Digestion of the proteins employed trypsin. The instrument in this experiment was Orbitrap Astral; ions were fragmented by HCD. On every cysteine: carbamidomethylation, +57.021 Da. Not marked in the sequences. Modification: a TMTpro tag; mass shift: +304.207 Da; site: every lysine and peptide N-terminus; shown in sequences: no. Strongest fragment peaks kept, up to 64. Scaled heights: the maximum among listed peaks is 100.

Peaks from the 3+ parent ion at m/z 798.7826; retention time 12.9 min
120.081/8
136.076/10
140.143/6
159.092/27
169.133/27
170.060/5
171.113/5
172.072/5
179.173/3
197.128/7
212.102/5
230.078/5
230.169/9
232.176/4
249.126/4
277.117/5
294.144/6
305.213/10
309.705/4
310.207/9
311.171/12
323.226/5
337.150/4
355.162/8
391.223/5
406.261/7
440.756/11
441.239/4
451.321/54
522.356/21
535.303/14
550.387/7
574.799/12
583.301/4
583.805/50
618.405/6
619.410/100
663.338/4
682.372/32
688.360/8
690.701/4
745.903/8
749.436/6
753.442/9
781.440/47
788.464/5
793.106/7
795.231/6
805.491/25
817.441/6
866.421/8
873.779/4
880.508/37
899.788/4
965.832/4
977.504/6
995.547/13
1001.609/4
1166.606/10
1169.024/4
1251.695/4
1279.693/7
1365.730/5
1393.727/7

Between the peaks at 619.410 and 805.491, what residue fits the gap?
The two peaks differ by 186.081; this matches tryptophan (W), residue mass 186.079.

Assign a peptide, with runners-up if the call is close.
TEFVVDNGLNPVWPAK
How sure: 99%

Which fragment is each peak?
451.321: y(1) | 522.356: y(2) | 619.410: y(3) | 310.207: y(3)++ | 805.491: y(4) | 1001.609: y(6) | 406.261: b(1) | 535.303: b(2) | 682.372: b(3) | 781.440: b(4) | 880.508: b(5) | 995.547: b(6) | 1166.606: b(8) | 1279.693: b(9) | 1393.727: b(10) | 788.464: y(4)-NH3 | 753.442: a(4) | 1251.695: a(9) | 1365.730: a(10) | 793.106: parent-NH3+++ | 169.133: PV-CO internal | 171.113: GL internal | 172.072: NG internal | 197.128: PV internal | 212.102: NP internal | 230.078: DN internal | 277.117: EF internal | 311.171: NPV internal | 120.081: imm F | 159.092: imm W | 305.213: tag ion

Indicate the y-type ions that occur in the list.
y1, y2, y3, y4 and y6.